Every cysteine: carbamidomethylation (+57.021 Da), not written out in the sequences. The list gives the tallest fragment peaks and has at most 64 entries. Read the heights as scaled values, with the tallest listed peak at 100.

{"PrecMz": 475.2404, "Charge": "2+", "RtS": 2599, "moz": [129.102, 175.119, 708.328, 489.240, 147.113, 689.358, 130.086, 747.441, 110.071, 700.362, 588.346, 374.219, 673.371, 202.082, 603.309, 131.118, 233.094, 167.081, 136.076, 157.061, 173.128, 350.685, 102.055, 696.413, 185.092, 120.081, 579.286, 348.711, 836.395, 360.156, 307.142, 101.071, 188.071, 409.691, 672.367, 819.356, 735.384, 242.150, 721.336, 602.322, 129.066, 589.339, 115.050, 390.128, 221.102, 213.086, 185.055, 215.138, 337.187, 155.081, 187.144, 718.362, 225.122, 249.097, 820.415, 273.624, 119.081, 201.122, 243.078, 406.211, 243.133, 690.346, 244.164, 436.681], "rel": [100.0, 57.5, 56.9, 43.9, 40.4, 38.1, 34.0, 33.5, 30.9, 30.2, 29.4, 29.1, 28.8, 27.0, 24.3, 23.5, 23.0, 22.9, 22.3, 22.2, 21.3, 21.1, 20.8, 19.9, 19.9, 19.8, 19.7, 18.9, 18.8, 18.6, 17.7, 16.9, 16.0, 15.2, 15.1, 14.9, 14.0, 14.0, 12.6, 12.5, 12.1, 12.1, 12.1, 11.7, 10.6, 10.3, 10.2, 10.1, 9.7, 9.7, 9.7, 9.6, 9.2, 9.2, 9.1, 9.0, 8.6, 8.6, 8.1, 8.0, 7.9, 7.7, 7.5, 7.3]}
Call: LQEFQER (fairly high, 90%)
Mass error: -0.3 ppm
Share of listed intensity explained: 20%
Protein: Rho guanine nucleotide exchange factor 18 (Arhgef18, Q6P9R4)
Protein positions: 851-857
Order taken from the database: F4-E6
Fragment assignments: 175.12: y_1 | 708.33: y_5 | 102.06: imm(E) | 120.08: imm(F) | 579.29: y_4 | 836.40: y_6 | 101.07: imm(Q) | 409.69: y_6-H2O^2+ | 819.36: y_6-NH3 | 242.15: b_2 | 225.12: b_2-NH3

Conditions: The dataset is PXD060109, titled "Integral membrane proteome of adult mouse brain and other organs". Material from Mus musculus was analysed. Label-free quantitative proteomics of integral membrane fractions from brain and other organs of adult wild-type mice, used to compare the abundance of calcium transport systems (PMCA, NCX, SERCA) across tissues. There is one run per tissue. enzyme=trypsin.